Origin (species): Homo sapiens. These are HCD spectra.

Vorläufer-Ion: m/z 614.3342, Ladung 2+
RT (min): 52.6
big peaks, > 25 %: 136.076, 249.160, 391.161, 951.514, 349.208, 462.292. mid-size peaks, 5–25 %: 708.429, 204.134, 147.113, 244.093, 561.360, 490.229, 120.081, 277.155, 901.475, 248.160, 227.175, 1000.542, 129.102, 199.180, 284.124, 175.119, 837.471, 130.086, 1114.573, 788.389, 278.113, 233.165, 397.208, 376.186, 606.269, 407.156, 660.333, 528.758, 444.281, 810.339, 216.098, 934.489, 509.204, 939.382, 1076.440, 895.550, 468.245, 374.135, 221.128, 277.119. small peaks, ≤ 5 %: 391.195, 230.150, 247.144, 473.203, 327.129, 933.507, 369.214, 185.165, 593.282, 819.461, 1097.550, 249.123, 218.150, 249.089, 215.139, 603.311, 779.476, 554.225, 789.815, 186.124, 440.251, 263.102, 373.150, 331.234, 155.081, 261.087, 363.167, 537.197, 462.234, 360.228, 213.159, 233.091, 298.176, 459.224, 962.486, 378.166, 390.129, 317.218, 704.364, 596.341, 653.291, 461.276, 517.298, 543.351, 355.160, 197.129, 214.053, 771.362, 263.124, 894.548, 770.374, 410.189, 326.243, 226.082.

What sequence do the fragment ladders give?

The precursor ion at m/z 614.3342 carries charge 2+, so its neutral mass is 1226.654 Da.

y ladder, read from the C-terminal end, beginning with water plus a proton (19.018):
y1 147.113: +128.095 = K
y2 248.160: +101.047 = T
y3 349.208: +101.048 = T
y4 462.292: +113.084 = L/I
y5 561.360: +99.068 = V
y6 708.429: +147.069 = F
y7 837.471: +129.042 = E
y8 951.514: +114.043 = N
y9 1114.573: +163.059 = Y
Beyond the last y ion, up to the whole peptide (MH+): 113.09 = L/I

Reading from the N-terminal end, the b series starts at a proton (1.007):
b2 277.155: +276.148 = possibly L/I + Y
b3 391.195: +114.040 = N

Spectrum assigned to LYNEFVLTTK (calc. 1226.655 Da). The masses do not tell L from I, so that choice is not read from the ladders.

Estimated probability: 0.99
Labelled peaks: 120.081 (Imm-F), 129.102 (y1-H2O), 130.086 (y1-NH3), 136.076 (Imm-Y), 147.113 (y1), 185.165 (VL-CO internal), 197.129 (LT-H2O internal), 213.159 (VL internal), 215.139 (LT internal), 216.098 (NE-CO internal), 226.082 (NE-H2O internal), 230.150 (y2-H2O), 244.093 (NE internal), 247.144 (FV internal), 248.160 (y2), 249.123 (EF-CO internal), 249.160 (a2), 277.119 (EF internal), 277.155 (b2), 278.113 (YN internal), 349.208 (y3), 360.228 (FVL internal), 373.150 (NEF-H2O internal), 376.186 (EFV internal), 391.161 (NEF internal), 391.195 (b3), 407.156 (YNE internal), 444.281 (y4-H2O), 461.276 (FVLT internal), 462.292 (y4), 490.229 (NEFV internal), 543.351 (y5-H2O), 554.225 (YNEF internal), 561.360 (y5), 708.429 (y6), 819.461 (y7-H2O), 837.471 (y7), 933.507 (y8-H2O), 934.489 (y8-NH3), 951.514 (y8), 1097.550 (y9-NH3), 1114.573 (y9)